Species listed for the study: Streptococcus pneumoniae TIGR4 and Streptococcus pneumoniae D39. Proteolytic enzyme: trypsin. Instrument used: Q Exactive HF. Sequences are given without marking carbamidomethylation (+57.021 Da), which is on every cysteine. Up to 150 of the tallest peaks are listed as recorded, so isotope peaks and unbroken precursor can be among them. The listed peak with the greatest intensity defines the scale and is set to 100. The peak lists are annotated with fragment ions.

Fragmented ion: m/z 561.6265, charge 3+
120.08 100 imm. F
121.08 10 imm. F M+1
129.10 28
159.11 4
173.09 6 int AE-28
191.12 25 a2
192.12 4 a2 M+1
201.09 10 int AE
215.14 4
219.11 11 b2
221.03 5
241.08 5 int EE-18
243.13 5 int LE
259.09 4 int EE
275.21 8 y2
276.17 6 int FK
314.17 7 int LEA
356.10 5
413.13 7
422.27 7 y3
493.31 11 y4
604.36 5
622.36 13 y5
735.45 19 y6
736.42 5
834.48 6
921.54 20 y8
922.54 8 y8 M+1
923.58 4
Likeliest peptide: FAEEDGLSVLEAFKK
Conf.: high, 99%
Elemental formula: C77H119N17O25; Calculated mass: 1681.8563 Da; Intensity explained: 79%; Bond coverage: 7 of 14; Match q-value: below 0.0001; Species: Streptococcus pneumoniae; Measured neutral mass: 1681.858 Da